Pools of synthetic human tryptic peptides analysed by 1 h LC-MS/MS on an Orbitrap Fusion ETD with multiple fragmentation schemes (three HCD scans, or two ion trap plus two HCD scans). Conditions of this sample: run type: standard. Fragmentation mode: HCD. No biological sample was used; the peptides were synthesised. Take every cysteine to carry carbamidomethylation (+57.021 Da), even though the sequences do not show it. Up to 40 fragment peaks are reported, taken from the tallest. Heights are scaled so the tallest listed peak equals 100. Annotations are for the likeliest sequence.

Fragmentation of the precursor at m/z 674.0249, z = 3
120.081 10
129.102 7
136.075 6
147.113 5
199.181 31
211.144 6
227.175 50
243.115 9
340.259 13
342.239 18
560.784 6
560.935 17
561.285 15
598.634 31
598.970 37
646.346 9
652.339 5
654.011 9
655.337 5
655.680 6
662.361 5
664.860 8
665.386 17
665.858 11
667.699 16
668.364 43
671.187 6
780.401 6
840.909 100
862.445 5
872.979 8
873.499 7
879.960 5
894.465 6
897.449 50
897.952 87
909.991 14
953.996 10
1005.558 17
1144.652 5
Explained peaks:
ion	m/z
immonium F	120.081
y1-H2O	129.102
y1	147.113
a2	199.181
b2	227.175
b3	340.259
y15+++	598.634
y15+++ M+1	598.970
y14++	840.909
b15++	879.960
y7	894.465
y15++	897.449
y15++ M+1	897.952
y16++	953.996
Ranking:
#1 IILPACLDMVRTIFDDK [90%]
Mods: only the fixed ones | Chemical formula: C90H150N22O26S2 | Calculated monoisotopic mass: 2019.0533 Da | Explained intensity: 61% | Bonds covered: 6 of 16 | Order not fixed by the main ion series: P4-V10, R11-D15